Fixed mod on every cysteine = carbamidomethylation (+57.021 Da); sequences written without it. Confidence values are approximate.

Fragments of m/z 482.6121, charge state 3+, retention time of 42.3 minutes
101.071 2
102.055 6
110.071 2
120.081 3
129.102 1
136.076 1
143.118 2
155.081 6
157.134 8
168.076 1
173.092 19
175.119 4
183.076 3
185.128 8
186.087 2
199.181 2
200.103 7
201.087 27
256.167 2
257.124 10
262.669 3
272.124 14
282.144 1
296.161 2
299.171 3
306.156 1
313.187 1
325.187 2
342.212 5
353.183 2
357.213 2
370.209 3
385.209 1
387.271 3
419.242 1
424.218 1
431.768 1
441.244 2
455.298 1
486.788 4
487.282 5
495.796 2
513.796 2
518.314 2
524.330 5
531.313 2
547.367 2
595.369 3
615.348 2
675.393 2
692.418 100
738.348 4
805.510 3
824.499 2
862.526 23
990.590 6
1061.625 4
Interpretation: AEALAQGIPAHLVR
Reliability: 0.99
Elemental formula: C64H108N20O18
Monoisotopic mass: 1444.8150 Da
Bond coverage: 11 of 13
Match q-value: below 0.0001
From protein: TFIIF beta subunit N-terminal domain-containing protein (SMACR_00429, A0A8S8ZR66)
Species: Sordaria macrospora
Interpreted peaks:
- y1, 175.12
- y3, 387.27
- y4, 524.33
- y4^2+, 262.67
- y5, 595.37
- y6, 692.42
- y7, 805.51
- y8, 862.53
- y8^2+, 431.77
- y9, 990.59
- y9^2+, 495.80
- y10, 1061.63
- y10^2+, 531.31
- b2, 201.09
- b3, 272.12
- b4, 385.21
- y6-NH3, 675.39
- y9-NH3^2+, 487.28
- b2-H2O, 183.08
- a2, 173.09
- a4, 357.21
- int(AL-CO), 157.13
- int(AL), 185.13
- int(QG), 186.09
- int(AQ), 200.10
- int(ALA), 256.17
- int(AQG), 257.12
- int(QGI), 299.17
- int(PAH), 306.16
- int(LAQ), 313.19
- int(LAQG), 370.21
- int(IPAH), 419.24
- imm(Q), 101.07
- imm(E), 102.06
- imm(H), 110.07

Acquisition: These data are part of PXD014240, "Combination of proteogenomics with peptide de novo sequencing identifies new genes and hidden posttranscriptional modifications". The sample analysed here came from Sordaria macrospora. Sample details: strain: R19027 (wild type); genotype: wild type; genome: PRJNA391581; material: mycelium; time: 7 days; medium: BMM liquid medium; method: trypsin digestion, pH 8. Proteolysis was carried out with trypsin.